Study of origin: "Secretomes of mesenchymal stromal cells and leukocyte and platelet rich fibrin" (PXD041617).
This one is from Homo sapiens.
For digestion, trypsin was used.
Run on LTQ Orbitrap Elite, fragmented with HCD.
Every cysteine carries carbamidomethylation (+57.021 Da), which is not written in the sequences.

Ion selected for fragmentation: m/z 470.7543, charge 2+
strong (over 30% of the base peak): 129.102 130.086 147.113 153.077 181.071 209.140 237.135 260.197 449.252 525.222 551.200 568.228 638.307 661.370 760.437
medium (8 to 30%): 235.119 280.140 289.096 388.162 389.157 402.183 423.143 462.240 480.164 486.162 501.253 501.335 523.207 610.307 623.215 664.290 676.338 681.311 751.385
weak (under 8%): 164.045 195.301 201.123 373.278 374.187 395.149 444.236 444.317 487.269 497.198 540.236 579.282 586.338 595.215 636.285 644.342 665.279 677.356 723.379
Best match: (carb)-HVCGALLK (90%)
Monoisotopic mass: 939.4960 Da; Precursor mass error: -2.1 ppm; Taxon: Homo sapiens; Observed mass: 939.494 Da
Fragment annotation:
y_1-H2O	129.102
y_1-NH3	130.086
y_1	147.113
a_1	153.077
b_1	181.071
y_2	260.197
b_2	280.140
CGA internal	289.096
y_3	373.278
VCGA internal	388.162
y_4	444.317
p-NH3++	462.240
y_5	501.335
a_5	540.236
b_5	568.228
y_6-NH3	644.342
y_6	661.370
b_6	681.311
y_7	760.437